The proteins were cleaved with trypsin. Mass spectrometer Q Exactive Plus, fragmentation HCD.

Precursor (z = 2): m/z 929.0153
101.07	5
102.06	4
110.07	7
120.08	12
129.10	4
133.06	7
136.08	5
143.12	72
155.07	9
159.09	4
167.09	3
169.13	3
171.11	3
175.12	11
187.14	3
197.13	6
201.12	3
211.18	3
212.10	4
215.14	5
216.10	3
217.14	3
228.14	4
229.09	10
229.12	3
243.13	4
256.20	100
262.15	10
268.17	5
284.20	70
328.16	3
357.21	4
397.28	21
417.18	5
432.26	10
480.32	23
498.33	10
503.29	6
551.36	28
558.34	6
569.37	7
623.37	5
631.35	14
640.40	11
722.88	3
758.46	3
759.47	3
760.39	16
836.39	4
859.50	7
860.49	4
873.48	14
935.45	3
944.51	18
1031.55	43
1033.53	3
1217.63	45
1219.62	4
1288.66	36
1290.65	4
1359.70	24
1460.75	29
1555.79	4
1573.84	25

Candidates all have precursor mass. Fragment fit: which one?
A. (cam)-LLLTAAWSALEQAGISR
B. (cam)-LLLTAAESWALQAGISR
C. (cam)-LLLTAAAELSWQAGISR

Answer: A, (cam)-LLLTAAWSALEQAGISR. The number of matched b and y ions is 20 for A, 16 for B and 16 for C.

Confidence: 85%
Fragment annotation:
m/z 175.12: y1
m/z 262.15: y2
m/z 432.26: y4
m/z 503.29: y5
m/z 631.35: y6
m/z 760.39: y7
m/z 873.48: y8
m/z 944.51: y9
m/z 1031.55: y10
m/z 1217.63: y11
m/z 1288.66: y12
m/z 1359.70: y13
m/z 1460.75: y14
m/z 1573.84: y15
m/z 171.11: b1
m/z 284.20: b2
m/z 397.28: b3
m/z 498.33: b4
m/z 569.37: b5
m/z 640.40: b6
m/z 480.32: b4-18
m/z 551.36: b5-18
m/z 143.12: a1
m/z 256.20: a2
m/z 187.14: int LT-28
m/z 197.13: int LT-18
m/z 201.12: int IS
m/z 215.14: int LT
m/z 243.13: int LE
m/z 357.21: int LTAA
m/z 101.07: imm Q
m/z 102.06: imm E
m/z 159.09: imm W